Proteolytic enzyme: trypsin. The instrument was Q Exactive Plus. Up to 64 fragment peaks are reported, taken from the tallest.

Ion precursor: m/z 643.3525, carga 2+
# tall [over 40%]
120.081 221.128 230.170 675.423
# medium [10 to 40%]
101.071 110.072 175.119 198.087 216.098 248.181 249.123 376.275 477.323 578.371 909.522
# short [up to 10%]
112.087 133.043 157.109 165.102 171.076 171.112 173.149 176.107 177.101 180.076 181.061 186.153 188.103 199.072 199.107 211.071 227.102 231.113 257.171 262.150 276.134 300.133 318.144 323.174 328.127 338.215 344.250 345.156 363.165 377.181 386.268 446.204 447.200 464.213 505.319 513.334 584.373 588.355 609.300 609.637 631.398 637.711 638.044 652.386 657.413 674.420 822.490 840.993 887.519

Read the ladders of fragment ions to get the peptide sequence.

Precursor m/z = 643.3525, charge = 2+, neutral mass = 1284.690 Da.

The y ions, taken from the C-terminus, build up from water plus a proton (19.018):
y1 376.275: +357.257 = K(+229.16)
y2 477.323: +101.048 = T
y3 578.371: +101.048 = T
y4 675.423: +97.052 = P
y5 822.490: +147.067 = F
y6 909.522: +87.032 = S
End of the y ladder to MH+: 376.18 = a gap (residues unknown)

b ions read from the N-terminal end; the starting point is a proton (1.007):
b2 249.123: +248.116 = a gap that may be F + T (this step gives no order)
b3 377.181: +128.058 = Q
b4 464.213: +87.032 = S

These steps get as far as {248.116}QSFPTTK(tmt), leaving the gaps open.

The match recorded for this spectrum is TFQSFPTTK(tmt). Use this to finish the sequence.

TF weighs 248.116, for the gap of 248.116.
Peptide mass: 1284.692 Da (calculated).

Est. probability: 0.99
Matched peaks:
| m/z | ion |
|---|---|
| 675.423 | y4 |
| 221.128 | a2 |
| 120.081 | imm. F |
| 230.170 | intact tag |
| 376.275 | y1 |
| 101.071 | imm. Q |
| 198.087 | QS-H2O internal |
| 477.323 | y2 |
| 249.123 | b2 |
| 216.098 | QS internal |
| 578.371 | y3 |
| 909.522 | y6 |
| 822.490 | y5 |
| 345.156 | FQS-H2O internal |
| 446.204 | b4-H2O |
| 276.134 | FQ internal |
| 338.215 | y4++ |
| 377.181 | b3 |
| 199.107 | PT internal |
| 363.165 | FQS internal |
| 464.213 | b4 |
| 657.413 | y4-H2O |
| 188.103 | QS-CO internal |
| 231.113 | b2-H2O |
| 171.112 | PT-CO internal |